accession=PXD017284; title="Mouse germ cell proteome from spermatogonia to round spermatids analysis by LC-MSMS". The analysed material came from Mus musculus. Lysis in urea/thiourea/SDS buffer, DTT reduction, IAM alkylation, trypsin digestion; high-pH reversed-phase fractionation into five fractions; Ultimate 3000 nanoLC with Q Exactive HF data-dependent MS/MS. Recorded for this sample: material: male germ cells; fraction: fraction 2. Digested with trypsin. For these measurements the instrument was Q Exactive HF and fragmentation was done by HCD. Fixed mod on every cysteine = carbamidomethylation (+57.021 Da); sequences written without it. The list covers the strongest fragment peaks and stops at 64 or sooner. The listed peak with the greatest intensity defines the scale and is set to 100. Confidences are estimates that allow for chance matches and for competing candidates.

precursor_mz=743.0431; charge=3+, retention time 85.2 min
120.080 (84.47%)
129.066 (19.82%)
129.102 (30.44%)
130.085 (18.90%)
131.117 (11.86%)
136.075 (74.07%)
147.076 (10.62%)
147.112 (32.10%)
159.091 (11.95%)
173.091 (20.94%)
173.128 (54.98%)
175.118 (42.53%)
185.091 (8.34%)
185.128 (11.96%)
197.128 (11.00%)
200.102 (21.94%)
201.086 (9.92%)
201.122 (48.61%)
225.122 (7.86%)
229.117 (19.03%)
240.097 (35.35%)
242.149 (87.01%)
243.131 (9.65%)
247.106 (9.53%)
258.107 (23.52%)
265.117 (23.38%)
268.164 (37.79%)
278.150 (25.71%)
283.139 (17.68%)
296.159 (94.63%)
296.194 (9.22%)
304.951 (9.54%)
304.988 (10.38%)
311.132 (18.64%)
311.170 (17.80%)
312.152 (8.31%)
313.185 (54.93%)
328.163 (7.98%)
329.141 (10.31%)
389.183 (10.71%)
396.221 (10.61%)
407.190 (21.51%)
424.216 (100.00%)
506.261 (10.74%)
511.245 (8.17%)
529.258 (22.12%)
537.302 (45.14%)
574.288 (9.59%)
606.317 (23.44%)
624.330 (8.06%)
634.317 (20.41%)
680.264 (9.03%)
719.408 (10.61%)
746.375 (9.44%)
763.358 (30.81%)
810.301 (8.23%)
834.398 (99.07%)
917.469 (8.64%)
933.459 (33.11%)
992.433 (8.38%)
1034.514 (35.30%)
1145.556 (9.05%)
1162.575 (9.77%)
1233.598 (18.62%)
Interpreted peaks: 129.102 = y1-H2O, 130.085 = y1-NH3, 147.112 = y1, 173.091 = int(AE-CO), 173.128 = int(LS-CO), 185.128 = int(AL), 200.102 = int(QA), 201.086 = int(AE), 201.122 = int(LS), 225.122 = int(IE-H2O), 229.117 = int(VE), 240.097 = int(EQ-H2O), 242.149 = int(LQ), 243.131 = int(IE), 258.107 = int(EQ), 268.164 = a3, 278.150 = y2, 296.159 = b3, 311.132 = int(EQA-H2O), 313.185 = int(ALQ), 329.141 = int(EQA), 389.183 = y3-H2O, 396.221 = a4, 407.190 = y3, 424.216 = b4, 506.261 = y4, 537.302 = b5, 606.317 = b6-H2O, 624.330 = b6, 634.317 = y5, 719.408 = b7-H2O, 763.358 = y6, 834.398 = y7, 933.459 = y8, 1034.514 = y9, 1145.556 = y10-NH3, 1162.575 = y10, 1233.598 = y11
Best candidate: (-17.03)-QALQLSIEQAQTVAEQVEMK, 0.99
Mods: cyclisation to pyroglutamate on the N-terminus | Elemental formula: C95H159N25O34S | Theoretical neutral mass: 2226.1202 Da | Precursor mass error: -5.7 ppm | Species: Mus musculus